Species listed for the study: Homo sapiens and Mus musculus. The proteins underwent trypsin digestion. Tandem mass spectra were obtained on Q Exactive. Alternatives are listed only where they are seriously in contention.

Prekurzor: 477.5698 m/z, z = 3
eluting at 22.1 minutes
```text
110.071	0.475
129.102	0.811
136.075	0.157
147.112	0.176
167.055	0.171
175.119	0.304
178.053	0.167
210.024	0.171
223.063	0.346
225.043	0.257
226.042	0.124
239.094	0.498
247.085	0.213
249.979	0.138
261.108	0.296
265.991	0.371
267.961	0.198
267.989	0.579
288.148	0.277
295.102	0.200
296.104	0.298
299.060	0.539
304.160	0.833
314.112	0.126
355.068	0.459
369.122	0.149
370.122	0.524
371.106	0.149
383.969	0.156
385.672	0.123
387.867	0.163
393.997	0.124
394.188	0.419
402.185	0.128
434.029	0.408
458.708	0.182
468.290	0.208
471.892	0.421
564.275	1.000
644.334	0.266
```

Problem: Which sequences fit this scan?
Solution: KRTEEPDRDER
Confidence in the match: almost certain

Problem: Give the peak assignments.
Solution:
m/z 175.119: y1
m/z 304.160: y2
m/z 288.148: y4^2
m/z 394.188: y6^2
m/z 458.708: y7^2
m/z 644.334: b5
m/z 564.275: b9^2
m/z 385.672: y6-NH3^2
m/z 471.892: precursor-NH3^3